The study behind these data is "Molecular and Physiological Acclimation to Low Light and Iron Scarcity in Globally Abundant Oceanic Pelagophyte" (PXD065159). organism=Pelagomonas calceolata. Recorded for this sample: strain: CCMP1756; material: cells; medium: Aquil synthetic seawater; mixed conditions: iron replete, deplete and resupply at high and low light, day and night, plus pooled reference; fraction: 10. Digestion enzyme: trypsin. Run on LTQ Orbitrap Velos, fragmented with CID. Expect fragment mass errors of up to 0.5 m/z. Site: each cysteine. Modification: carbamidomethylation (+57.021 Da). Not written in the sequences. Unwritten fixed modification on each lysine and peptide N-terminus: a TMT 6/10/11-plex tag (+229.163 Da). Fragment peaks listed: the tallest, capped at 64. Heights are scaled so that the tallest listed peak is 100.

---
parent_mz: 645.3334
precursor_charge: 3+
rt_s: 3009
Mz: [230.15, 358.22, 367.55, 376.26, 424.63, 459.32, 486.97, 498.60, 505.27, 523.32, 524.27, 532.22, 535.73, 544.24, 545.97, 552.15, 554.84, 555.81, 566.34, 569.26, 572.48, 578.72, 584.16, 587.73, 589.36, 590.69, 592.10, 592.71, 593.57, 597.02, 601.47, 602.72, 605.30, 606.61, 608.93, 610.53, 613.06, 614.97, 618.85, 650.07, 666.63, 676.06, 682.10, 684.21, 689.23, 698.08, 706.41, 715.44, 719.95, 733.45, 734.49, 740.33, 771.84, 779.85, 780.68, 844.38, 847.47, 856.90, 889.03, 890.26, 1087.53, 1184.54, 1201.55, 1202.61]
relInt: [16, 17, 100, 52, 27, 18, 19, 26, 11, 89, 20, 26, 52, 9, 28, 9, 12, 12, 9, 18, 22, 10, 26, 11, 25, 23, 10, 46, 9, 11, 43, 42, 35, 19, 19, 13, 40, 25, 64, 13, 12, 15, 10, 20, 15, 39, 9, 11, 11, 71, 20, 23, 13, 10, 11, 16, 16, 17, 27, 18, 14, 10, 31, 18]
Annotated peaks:
y1	376.26
y2	523.32
y4	733.45
y4^2	367.55
y5	847.47
y7^2	545.97
y8^2	602.72
b3	532.22
b6	844.38
b7^2	486.97
b8	1087.53
b8^2	544.24
b9	1201.55
b9^2	601.47
b10^2	650.07
b11^2	706.41
b12^2	779.85
y1-H2O	358.22
y2-H2O	505.27
y4-H2O	715.44
a4	605.30
y2 iso1	524.27
y4 iso1	734.49
b9 iso1	1202.61
First choice: MGNTPNQDNPLM[Oxidation]K - very strong, 99%
Chemical formula: C75[13C]8H138N20[15N]2O26S2
Calculated mass: 1932.9803 Da
Precursor error: -1.0 ppm
Share of listed intensity explained: 47%
Bond coverage: 9 of 12
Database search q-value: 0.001
Source protein: Superoxide dismutase [Fe] (PECAL_4P05270, A0A8J2SSB3)
Species: Pelagomonas calceolata
Neutral mass: 1932.978 Da
Residues the ladder does not order: M1-N3, T4-P5